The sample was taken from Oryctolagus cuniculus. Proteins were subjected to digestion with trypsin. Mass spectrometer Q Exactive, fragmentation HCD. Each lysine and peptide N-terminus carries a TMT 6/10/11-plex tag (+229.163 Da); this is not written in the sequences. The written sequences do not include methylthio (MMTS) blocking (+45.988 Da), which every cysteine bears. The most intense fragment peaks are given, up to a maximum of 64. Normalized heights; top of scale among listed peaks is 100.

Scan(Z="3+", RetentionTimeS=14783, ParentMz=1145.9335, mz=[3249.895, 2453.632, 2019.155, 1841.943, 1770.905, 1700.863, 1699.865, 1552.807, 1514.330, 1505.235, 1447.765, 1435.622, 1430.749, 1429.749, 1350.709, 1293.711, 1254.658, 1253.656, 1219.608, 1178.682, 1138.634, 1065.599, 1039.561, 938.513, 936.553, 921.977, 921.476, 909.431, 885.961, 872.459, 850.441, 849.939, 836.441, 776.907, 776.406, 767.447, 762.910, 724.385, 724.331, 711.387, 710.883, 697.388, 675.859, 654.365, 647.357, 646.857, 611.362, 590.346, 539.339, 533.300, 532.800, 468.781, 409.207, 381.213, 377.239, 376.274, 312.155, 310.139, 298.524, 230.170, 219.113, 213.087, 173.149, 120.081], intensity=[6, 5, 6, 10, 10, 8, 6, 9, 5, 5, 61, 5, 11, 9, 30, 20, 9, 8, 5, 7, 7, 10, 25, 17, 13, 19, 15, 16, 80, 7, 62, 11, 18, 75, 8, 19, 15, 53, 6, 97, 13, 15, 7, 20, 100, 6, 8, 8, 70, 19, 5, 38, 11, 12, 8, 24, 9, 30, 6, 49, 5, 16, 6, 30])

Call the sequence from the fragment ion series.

The neutral mass calculated from the precursor m/z 1145.9335 and charge 3+ is 3434.779 Da.

Start at 19.018 (water plus a proton) and follow the y series from the C-terminus:
y1 376.274: +357.256 = K(+229.16)
y2 539.339: +163.065 = Y
y3 654.365: +115.026 = D
y4 767.447: +113.082 = L/I
y6 938.513: +171.066 = a mass that would fit G + N
y7 1039.561: +101.048 = T
y8 1138.634: +99.073 = V
y9 1253.656: +115.022 = D
y10 1350.709: +97.053 = P
y11 1447.765: +97.056 = P
Step from the last y ion to MH+: 1988.02 = a gap that this step does not resolve

b ladder, read from the N-terminal end, beginning with a proton (1.007):
b1 377.239: +376.232 = F with the terminal +229.16
b ion 936.553: +559.314 = a gap that this step does not resolve
b ion 1065.599: +129.046 = E
b ion 1178.682: +113.083 = L/I
b ion 1293.711: +115.029 = D
b ion 1552.807: +259.096 = a mass that would fit M + Q
b ion 1699.865: +147.058 = F
b ion 1770.905: +71.040 = A
b ion 1841.943: +71.038 = A

Given the precursor mass, the b ion at 1841.943 and the y ion at 1447.765 break bonds that are 147.09 apart: F

The steps fix F(559.314 Da)ELD(259.096 Da)FAAFPPDVT(171.066 Da)LDYK, where a mass stands for residues that they leave open. L is written for L/I.

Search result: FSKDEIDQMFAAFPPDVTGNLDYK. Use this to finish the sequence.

SK(+229.16)D weighs 559.317, for the gap of 559.314.
QM weighs 259.099, for the gap of 259.096.
GN weighs 171.064, for the gap of 171.066.
Peptide mass: 3434.768 Da (calculated).

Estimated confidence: 0.99
Explained peaks:
120.081  imm. F
213.087  internal-PD
219.113  internal-FA
230.170  cleaved tag
310.139  internal-PPD
312.155  internal-PDV
376.274  y1
377.239  b1
409.207  internal-PPDV
468.781  b4^2
533.300  b5^2
539.339  y2
647.357  b7^2
654.365  y3
675.859  y10^2
711.387  b8^2
724.385  y11^2
767.447  y4
776.907  b9^2
850.441  b10^2
885.961  b11^2
921.476  b12^2
921.977  b12^2 M+1
936.553  b4
938.513  y6
1039.561  y7
1065.599  b5
1138.634  y8
1178.682  b6
1253.656  y9
1254.658  y9 M+1
1293.711  b7
1350.709  y10
1429.749  y11-H2O
1430.749  y11-H2O M+1
1447.765  y11
1552.807  b9
1699.865  b10
1700.863  b10 M+1
1770.905  b11
1841.943  b12